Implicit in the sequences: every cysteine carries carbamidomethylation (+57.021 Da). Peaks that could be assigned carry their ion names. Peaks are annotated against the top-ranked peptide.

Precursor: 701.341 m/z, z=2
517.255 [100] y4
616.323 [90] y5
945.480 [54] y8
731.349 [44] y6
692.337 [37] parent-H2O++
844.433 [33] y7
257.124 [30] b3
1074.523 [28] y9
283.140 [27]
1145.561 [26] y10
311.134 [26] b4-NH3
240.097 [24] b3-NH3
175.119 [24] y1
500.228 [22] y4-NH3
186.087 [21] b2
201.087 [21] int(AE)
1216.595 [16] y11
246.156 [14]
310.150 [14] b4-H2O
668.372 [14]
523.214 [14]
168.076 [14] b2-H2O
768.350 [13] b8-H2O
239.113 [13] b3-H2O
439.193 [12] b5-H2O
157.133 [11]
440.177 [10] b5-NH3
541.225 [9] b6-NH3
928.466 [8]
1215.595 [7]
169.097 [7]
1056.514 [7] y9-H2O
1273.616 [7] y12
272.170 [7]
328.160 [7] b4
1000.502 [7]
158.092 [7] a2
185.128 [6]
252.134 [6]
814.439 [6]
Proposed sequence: QGAAETLDVPMNR - 99%
PTMs: none; Molecular formula: C57H96N18O21S; Cleavages seen: 10 of 12; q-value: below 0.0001; From protein: Bacterial type II/III secretion system protein (SPO3087, Q5LNW6); Location: 42-54; Measured neutral mass: 1400.667 Da

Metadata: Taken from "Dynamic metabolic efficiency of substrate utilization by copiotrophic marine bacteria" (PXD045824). The study's record names Alteromonas macleodii and Ruegeria pomeroyi DSS-3. Recorded for this sample: strain: DSS-3; material: cells; medium: acetate. The proteins underwent trypsin digestion. Measured on Orbitrap Fusion.